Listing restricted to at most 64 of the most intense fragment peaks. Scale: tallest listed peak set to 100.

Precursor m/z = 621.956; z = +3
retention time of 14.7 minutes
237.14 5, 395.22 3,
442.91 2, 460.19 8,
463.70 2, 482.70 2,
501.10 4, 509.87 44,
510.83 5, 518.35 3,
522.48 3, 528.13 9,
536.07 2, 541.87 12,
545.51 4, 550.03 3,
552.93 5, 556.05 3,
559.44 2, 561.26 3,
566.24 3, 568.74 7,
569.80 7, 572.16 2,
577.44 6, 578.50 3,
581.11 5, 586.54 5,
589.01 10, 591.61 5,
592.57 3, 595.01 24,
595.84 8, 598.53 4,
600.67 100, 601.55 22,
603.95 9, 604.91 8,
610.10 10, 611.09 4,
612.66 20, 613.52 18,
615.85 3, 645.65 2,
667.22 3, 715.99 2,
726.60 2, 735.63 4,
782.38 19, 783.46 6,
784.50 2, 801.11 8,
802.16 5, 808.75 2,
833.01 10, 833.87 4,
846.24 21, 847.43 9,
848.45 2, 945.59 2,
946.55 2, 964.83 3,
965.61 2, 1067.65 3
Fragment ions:
395.22: y3
782.38: y6
460.19: y7^2
509.87: y8^2
833.01: y13^2
846.24: b7
945.59: b8
541.87: b9^2
783.46: y6 13C
847.43: b7 13C
Candidate: AQM(+15.99)EVRDVHYSHYGR
Probability correct: 0.98
Bonds covered: 5 of 14
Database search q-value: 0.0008
Source protein: DNA-directed RNA polymerase subunit beta (rpoB, Q932F8)
Residues: 498-512
Protein's organism: Staphylococcus aureus
Precursor neutral mass: 1862.846 Da
Order not shown by the fragments: A1-Q2, M3-D7, Y10-H12, Y13-R15

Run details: Organism(s): Staphylococcus aureus. The study examines how Staphylococcus aureus forms biofilms in vivo, where albumin is a major matrix component. Proteins from wild-type and sortase A (srtA) deletion mutant cell extracts were pulled down with albumin-conjugated beads, in triplicate, to find cell wall proteins that bind albumin. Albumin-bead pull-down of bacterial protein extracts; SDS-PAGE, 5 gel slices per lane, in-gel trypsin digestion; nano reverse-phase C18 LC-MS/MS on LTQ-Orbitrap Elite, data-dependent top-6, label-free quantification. Recorded for this sample: genotype: srtA deletion; treatment: albumin bait; extract: albumin pull-down. Protease: trypsin. Measured on LTQ Orbitrap Elite (CID). The fragment scans are low resolution (about ±0.5 m/z).